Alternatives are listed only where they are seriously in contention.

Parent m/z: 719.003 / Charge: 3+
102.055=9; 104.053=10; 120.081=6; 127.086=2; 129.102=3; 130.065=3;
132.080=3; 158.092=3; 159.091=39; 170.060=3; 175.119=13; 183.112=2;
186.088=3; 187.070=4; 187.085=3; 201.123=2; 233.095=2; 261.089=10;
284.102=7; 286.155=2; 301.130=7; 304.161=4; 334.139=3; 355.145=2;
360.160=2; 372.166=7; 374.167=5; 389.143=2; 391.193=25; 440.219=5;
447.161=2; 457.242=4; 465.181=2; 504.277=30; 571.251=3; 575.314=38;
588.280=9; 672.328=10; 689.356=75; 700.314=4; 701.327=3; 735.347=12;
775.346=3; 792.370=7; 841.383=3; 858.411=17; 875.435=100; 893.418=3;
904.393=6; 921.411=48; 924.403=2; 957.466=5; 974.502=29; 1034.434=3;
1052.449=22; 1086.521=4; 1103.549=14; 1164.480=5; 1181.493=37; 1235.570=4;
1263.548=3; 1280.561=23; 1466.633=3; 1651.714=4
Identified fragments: 875.435 -> y7; 689.356 -> y6; 921.411 -> b8; 159.091 -> Imm-W; 575.314 -> y5; 1181.493 -> b10; 504.277 -> y4; 974.502 -> y8; 391.193 -> y3; 1280.561 -> b11; 1052.449 -> b9; 858.411 -> y7-NH3; 1103.549 -> y9; 175.119 -> y1; 735.347 -> b6; 261.089 -> internal EM; 104.053 -> Imm-M; 672.328 -> y6-NH3; 102.055 -> Imm-E; 588.280 -> b5; 792.370 -> b7; 301.130 -> internal WN; 372.166 -> internal WNA; 120.081 -> Imm-F; 904.393 -> b8-NH3; 374.167 -> y3-NH3; 457.242 -> b4; 304.161 -> y2; 1651.714 -> b14; 1086.521 -> y9-NH3; 187.070 -> internal GE; 158.092 -> y1-NH3; 775.346 -> b7-NH3; 1466.633 -> b12; 893.418 -> a8; 571.251 -> b5-NH3; 1034.434 -> b9-H2O; 186.088 -> internal NA; 334.139 -> internal FGE; 286.155 -> internal VW; 465.181 -> internal MFGE; 360.160 -> internal MEV; 201.123 -> internal IS; 183.112 -> b2-NH3; 233.095 -> internal EM-CO
Best candidate: KAEQMFGEMEVWNAISER
Probability correct: 0.99
Modified residues: none; Explained intensity: 91%; Bonds covered: 14 of 17; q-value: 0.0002; Measured neutral mass: 2153.987 Da; Order not fixed by the main ion series: K1-Q4

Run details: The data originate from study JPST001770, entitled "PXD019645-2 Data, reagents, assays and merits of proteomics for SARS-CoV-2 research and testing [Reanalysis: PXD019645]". Protein digestion was performed with trypsin. The measurements were made on Orbitrap Fusion Lumos.